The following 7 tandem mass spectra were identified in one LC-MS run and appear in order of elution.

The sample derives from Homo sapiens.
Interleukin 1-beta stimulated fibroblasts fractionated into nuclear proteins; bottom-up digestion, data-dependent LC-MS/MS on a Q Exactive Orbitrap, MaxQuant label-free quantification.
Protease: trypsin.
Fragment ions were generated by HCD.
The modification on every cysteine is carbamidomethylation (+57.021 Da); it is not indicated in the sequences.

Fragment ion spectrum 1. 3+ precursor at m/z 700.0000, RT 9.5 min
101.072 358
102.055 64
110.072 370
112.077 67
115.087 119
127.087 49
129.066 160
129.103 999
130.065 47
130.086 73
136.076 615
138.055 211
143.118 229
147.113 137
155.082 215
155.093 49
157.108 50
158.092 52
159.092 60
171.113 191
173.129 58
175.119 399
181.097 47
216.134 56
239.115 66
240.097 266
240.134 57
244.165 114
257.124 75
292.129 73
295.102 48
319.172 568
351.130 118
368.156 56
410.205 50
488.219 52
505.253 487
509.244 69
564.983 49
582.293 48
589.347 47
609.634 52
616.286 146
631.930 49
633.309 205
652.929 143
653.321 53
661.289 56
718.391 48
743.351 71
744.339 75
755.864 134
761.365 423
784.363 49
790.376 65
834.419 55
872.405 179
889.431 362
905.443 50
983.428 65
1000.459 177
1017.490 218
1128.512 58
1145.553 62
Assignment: VAM[Oxidation]SKEQYQQQQQWGSR, probability 0.99
Peak assignments:
101.072 358 imm Q
102.055 64 imm E
110.072 370 n/a
112.077 67 n/a
115.087 119 n/a
127.087 49 n/a
129.066 160 n/a
129.103 999 n/a
130.065 47 n/a
130.086 73 n/a
136.076 615 imm Y
138.055 211 n/a
143.118 229 a2
147.113 137 n/a
155.082 215 n/a
155.093 49 n/a
157.108 50 y1-18
158.092 52 y1-17
159.092 60 imm W
171.113 191 b2
173.129 58 n/a
175.119 399 y1
181.097 47 n/a
216.134 56 int(SK)
239.115 66 n/a
240.097 266 n/a
240.134 57 n/a
244.165 114 n/a
257.124 75 int(QQ)
292.129 73 int(QY)
295.102 48 n/a
319.172 568 y3
351.130 118 n/a
368.156 56 n/a
410.205 50 n/a
488.219 52 y4-17
505.253 487 y4
509.244 69 y8^2
564.983 49 n/a
582.293 48 n/a
589.347 47 n/a
609.634 52 n/a
616.286 146 y5-17
631.930 49 n/a
633.309 205 y5
652.929 143 n/a
653.321 53 n/a
661.289 56 n/a
718.391 48 n/a
743.351 71 y6-18
744.339 75 y6-17
755.864 134 n/a
761.365 423 y6
784.363 49 n/a
790.376 65 b7
834.419 55 n/a
872.405 179 y7-17
889.431 362 y7
905.443 50 n/a
983.428 65 n/a
1000.459 177 y8-17
1017.490 218 y8
1128.512 58 y9-17
1145.553 62 y9

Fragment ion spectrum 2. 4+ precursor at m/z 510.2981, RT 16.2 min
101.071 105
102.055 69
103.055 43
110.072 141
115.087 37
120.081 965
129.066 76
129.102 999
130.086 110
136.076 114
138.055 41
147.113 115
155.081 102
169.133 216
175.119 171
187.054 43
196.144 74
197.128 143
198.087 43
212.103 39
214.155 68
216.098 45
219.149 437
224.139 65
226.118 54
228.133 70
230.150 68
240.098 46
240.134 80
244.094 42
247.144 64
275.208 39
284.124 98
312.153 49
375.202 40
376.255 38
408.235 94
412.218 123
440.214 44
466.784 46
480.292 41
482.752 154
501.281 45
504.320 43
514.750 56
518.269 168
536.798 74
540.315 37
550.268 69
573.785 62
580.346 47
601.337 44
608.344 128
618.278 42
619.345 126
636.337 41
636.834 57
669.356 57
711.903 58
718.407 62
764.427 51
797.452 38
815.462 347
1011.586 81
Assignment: FVQLKPGEKPVPVDQTKK, probability 0.99
Peak assignments:
101.071 105 imm Q
102.055 69 imm E
103.055 43 n/a
110.072 141 n/a
115.087 37 n/a
120.081 965 imm F
129.066 76 n/a
129.102 999 y1-18
130.086 110 y1-17
136.076 114 n/a
138.055 41 n/a
147.113 115 y1
155.081 102 n/a
169.133 216 n/a
175.119 171 n/a
187.054 43 n/a
196.144 74 n/a
197.128 143 n/a
198.087 43 n/a
212.103 39 n/a
214.155 68 n/a
216.098 45 n/a
219.149 437 a2
224.139 65 n/a
226.118 54 n/a
228.133 70 n/a
230.150 68 n/a
240.098 46 n/a
240.134 80 n/a
244.094 42 n/a
247.144 64 b2
275.208 39 y2
284.124 98 int(PGE)
312.153 49 n/a
375.202 40 b3
376.255 38 y3
408.235 94 y7^2
412.218 123 int(KPGE)
440.214 44 int(PVDQ)
466.784 46 n/a
480.292 41 n/a
482.752 154 n/a
501.281 45 n/a
504.320 43 n/a
514.750 56 n/a
518.269 168 n/a
536.798 74 n/a
540.315 37 n/a
550.268 69 n/a
573.785 62 n/a
580.346 47 n/a
601.337 44 y5-18
608.344 128 int(PGEKPV)
618.278 42 n/a
619.345 126 y5
636.337 41 int(PVPVDQ)
636.834 57 n/a
669.356 57 int(PVDQTK)
711.903 58 y13^2
718.407 62 y6
764.427 51 n/a
797.452 38 y7-18
815.462 347 y7
1011.586 81 y9

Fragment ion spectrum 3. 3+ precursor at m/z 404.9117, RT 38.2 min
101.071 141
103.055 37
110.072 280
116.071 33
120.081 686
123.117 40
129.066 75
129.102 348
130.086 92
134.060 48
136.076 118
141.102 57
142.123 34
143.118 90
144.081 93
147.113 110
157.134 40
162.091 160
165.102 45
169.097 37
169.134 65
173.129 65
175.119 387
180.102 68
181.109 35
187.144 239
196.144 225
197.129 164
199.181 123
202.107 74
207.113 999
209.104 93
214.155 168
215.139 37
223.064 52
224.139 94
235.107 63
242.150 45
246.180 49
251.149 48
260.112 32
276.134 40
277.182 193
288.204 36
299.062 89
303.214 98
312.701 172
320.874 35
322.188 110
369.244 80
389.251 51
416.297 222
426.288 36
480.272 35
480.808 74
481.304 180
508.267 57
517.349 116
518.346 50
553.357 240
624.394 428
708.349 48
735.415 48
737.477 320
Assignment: SFQIIAHLKR, probability 0.99
Peak assignments:
101.071 141 imm Q
103.055 37 n/a
110.072 280 imm H
116.071 33 n/a
120.081 686 imm F
123.117 40 n/a
129.066 75 n/a
129.102 348 n/a
130.086 92 n/a
134.060 48 n/a
136.076 118 n/a
141.102 57 n/a
142.123 34 n/a
143.118 90 n/a
144.081 93 n/a
147.113 110 n/a
157.134 40 n/a
162.091 160 n/a
165.102 45 n/a
169.097 37 n/a
169.134 65 n/a
173.129 65 n/a
175.119 387 y1
180.102 68 n/a
181.109 35 int(AH-28)
187.144 239 n/a
196.144 225 n/a
197.129 164 n/a
199.181 123 n/a
202.107 74 n/a
207.113 999 a2
209.104 93 int(AH)
214.155 168 int(QI-28)
215.139 37 n/a
223.064 52 n/a
224.139 94 n/a
235.107 63 b2
242.150 45 int(QI)
246.180 49 n/a
251.149 48 int(HL)
260.112 32 n/a
276.134 40 int(FQ)
277.182 193 y4^2
288.204 36 n/a
299.062 89 n/a
303.214 98 y2
312.701 172 y5^2
320.874 35 n/a
322.188 110 int(IAH)
369.244 80 y6^2
389.251 51 n/a
416.297 222 y3
426.288 36 n/a
480.272 35 n/a
480.808 74 n/a
481.304 180 y8-17^2
508.267 57 n/a
517.349 116 n/a
518.346 50 n/a
553.357 240 y4
624.394 428 y5
708.349 48 n/a
735.415 48 n/a
737.477 320 y6

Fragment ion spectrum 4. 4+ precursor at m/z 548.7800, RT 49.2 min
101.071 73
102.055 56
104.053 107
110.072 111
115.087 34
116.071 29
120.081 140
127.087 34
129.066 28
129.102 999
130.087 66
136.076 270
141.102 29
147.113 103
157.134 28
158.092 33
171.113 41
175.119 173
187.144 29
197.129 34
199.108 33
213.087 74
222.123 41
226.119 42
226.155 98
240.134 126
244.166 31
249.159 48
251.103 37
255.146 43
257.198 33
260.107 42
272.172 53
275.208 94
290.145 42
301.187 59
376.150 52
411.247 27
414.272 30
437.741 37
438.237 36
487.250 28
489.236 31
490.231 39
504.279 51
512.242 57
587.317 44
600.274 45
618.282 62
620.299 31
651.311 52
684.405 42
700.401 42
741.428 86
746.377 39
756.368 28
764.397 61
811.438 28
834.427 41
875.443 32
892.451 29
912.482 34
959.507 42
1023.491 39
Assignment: EKPKPTPDYLMQLM[Oxidation]NDKK, probability 0.90
Peak assignments:
101.071 73 imm Q
102.055 56 a1
104.053 107 imm M
110.072 111 n/a
115.087 34 n/a
116.071 29 n/a
120.081 140 n/a
127.087 34 n/a
129.066 28 n/a
129.102 999 y1-18
130.087 66 y1-17
136.076 270 imm Y
141.102 29 n/a
147.113 103 y1
157.134 28 n/a
158.092 33 n/a
171.113 41 n/a
175.119 173 n/a
187.144 29 n/a
197.129 34 n/a
199.108 33 n/a
213.087 74 n/a
222.123 41 n/a
226.119 42 n/a
226.155 98 n/a
240.134 126 b2-18
244.166 31 n/a
249.159 48 n/a
251.103 37 n/a
255.146 43 n/a
257.198 33 y2-18
260.107 42 n/a
272.172 53 n/a
275.208 94 y2
290.145 42 n/a
301.187 59 n/a
376.150 52 int(PDY)
411.247 27 n/a
414.272 30 n/a
437.741 37 n/a
438.237 36 b8-18^2
487.250 28 y4-17
489.236 31 int(PDYL)
490.231 39 n/a
504.279 51 y4
512.242 57 y8^2
587.317 44 y5-64
600.274 45 n/a
618.282 62 n/a
620.299 31 n/a
651.311 52 y5
684.405 42 n/a
700.401 42 y6-64
741.428 86 n/a
746.377 39 y6-18
756.368 28 y12^2
764.397 61 y6
811.438 28 n/a
834.427 41 n/a
875.443 32 y7-17
892.451 29 y7
912.482 34 n/a
959.507 42 n/a
1023.491 39 y8

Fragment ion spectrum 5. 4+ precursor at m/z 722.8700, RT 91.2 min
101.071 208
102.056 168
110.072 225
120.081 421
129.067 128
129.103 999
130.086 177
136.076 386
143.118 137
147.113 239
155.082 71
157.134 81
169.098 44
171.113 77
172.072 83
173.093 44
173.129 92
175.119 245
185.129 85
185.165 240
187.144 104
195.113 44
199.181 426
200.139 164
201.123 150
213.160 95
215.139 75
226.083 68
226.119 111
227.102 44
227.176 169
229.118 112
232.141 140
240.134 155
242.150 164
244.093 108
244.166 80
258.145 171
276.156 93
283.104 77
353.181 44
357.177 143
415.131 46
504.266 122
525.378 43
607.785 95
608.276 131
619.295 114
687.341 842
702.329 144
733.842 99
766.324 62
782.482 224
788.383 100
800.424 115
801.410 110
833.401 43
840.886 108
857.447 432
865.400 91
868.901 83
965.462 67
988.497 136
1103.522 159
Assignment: LLAKVEQLGAEGNVEESQKVM[Oxidation]DEVEK, probability 0.90
Peak assignments:
101.071 208 imm Q
102.056 168 imm E
110.072 225 n/a
120.081 421 n/a
129.067 128 n/a
129.103 999 y1-18
130.086 177 y1-17
136.076 386 n/a
143.118 137 n/a
147.113 239 y1
155.082 71 n/a
157.134 81 n/a
169.098 44 n/a
171.113 77 n/a
172.072 83 n/a
173.093 44 n/a
173.129 92 n/a
175.119 245 n/a
185.129 85 n/a
185.165 240 n/a
187.144 104 n/a
195.113 44 n/a
199.181 426 a2
200.139 164 n/a
201.123 150 n/a
213.160 95 n/a
215.139 75 n/a
226.083 68 n/a
226.119 111 n/a
227.102 44 n/a
227.176 169 b2
229.118 112 n/a
232.141 140 n/a
240.134 155 n/a
242.150 164 int(LGA)
244.093 108 n/a
244.166 80 n/a
258.145 171 y2-18
276.156 93 y2
283.104 77 n/a
353.181 44 n/a
357.177 143 int(VEQ)
415.131 46 n/a
504.266 122 y4
525.378 43 b5
607.785 95 n/a
608.276 131 n/a
619.295 114 y5
687.341 842 n/a
702.329 144 y6-64
733.842 99 y12^2
766.324 62 y6
782.482 224 b7
788.383 100 n/a
800.424 115 n/a
801.410 110 n/a
833.401 43 n/a
840.886 108 n/a
857.447 432 n/a
865.400 91 y7
868.901 83 y15^2
965.462 67 n/a
988.497 136 n/a
1103.522 159 n/a

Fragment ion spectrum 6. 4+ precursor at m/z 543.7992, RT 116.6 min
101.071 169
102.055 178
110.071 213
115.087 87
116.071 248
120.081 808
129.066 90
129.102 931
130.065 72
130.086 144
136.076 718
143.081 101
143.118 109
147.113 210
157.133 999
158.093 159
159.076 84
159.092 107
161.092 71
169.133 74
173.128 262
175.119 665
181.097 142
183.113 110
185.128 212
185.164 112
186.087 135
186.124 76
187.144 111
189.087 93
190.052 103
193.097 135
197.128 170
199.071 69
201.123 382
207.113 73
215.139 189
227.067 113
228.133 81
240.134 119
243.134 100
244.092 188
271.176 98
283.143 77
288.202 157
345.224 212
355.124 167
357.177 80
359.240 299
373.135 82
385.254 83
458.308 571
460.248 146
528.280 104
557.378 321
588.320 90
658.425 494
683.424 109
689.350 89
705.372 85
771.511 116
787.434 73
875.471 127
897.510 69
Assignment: AIEDQLKEKDCALTVVALR, probability 0.99
Peak assignments:
101.071 169 imm Q
102.055 178 imm E
110.071 213 n/a
115.087 87 n/a
116.071 248 n/a
120.081 808 n/a
129.066 90 n/a
129.102 931 n/a
130.065 72 n/a
130.086 144 n/a
136.076 718 n/a
143.081 101 n/a
143.118 109 n/a
147.113 210 n/a
157.133 999 a2
158.093 159 y1-17
159.076 84 n/a
159.092 107 n/a
161.092 71 n/a
169.133 74 n/a
173.128 262 n/a
175.119 665 y1
181.097 142 n/a
183.113 110 n/a
185.128 212 b2
185.164 112 n/a
186.087 135 n/a
186.124 76 n/a
187.144 111 n/a
189.087 93 n/a
190.052 103 n/a
193.097 135 n/a
197.128 170 n/a
199.071 69 n/a
201.123 382 n/a
207.113 73 n/a
215.139 189 n/a
227.067 113 n/a
228.133 81 n/a
240.134 119 n/a
243.134 100 n/a
244.092 188 n/a
271.176 98 y2-17
283.143 77 n/a
288.202 157 y2
345.224 212 n/a
355.124 167 int(EDQ-18)
357.177 80 int(DQL)
359.240 299 y3
373.135 82 int(EDQ)
385.254 83 n/a
458.308 571 y4
460.248 146 n/a
528.280 104 n/a
557.378 321 y5
588.320 90 n/a
658.425 494 y6
683.424 109 n/a
689.350 89 n/a
705.372 85 n/a
771.511 116 y7
787.434 73 n/a
875.471 127 n/a
897.510 69 n/a

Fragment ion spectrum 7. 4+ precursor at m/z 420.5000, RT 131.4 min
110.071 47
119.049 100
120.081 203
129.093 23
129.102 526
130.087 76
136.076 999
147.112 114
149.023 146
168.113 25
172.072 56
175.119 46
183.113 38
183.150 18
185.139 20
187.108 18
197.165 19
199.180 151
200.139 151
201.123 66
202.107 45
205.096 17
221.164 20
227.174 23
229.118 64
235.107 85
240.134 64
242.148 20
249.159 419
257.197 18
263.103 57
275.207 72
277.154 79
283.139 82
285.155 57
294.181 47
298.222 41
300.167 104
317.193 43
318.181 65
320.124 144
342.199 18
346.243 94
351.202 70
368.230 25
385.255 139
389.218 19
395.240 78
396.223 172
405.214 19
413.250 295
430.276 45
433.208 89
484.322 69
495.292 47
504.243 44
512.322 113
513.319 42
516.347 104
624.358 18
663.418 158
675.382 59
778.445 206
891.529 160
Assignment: KGNLVYIIDFGLAKK, probability 0.90
Peak assignments:
110.071 47 n/a
119.049 100 n/a
120.081 203 imm F
129.093 23 n/a
129.102 526 y1-18
130.087 76 y1-17
136.076 999 imm Y
147.112 114 y1
149.023 146 n/a
168.113 25 b2-18
172.072 56 int(GN)
175.119 46 n/a
183.113 38 n/a
183.150 18 n/a
185.139 20 n/a
187.108 18 n/a
197.165 19 n/a
199.180 151 int(II-28)
200.139 151 int(AK)
201.123 66 int(ID-28)
202.107 45 n/a
205.096 17 int(FG)
221.164 20 n/a
227.174 23 int(II)
229.118 64 int(ID)
235.107 85 int(DF-28)
240.134 64 n/a
242.148 20 int(GLA)
249.159 419 int(YI-28)
257.197 18 y2-18
263.103 57 int(DF)
275.207 72 y2
277.154 79 int(YI)
283.139 82 b3-17
285.155 57 int(GNL)
294.181 47 n/a
298.222 41 n/a
300.167 104 b3
317.193 43 n/a
318.181 65 int(FGL)
320.124 144 int(DFG)
342.199 18 n/a
346.243 94 y3
351.202 70 n/a
368.230 25 n/a
385.255 139 a4
389.218 19 int(FGLA)
395.240 78 b4-18
396.223 172 b4-17
405.214 19 n/a
413.250 295 b4
430.276 45 n/a
433.208 89 int(IDFG)
484.322 69 a5
495.292 47 b5-17
504.243 44 n/a
512.322 113 b5
513.319 42 n/a
516.347 104 y5
624.358 18 n/a
663.418 158 y6
675.382 59 b6
778.445 206 y7
891.529 160 y8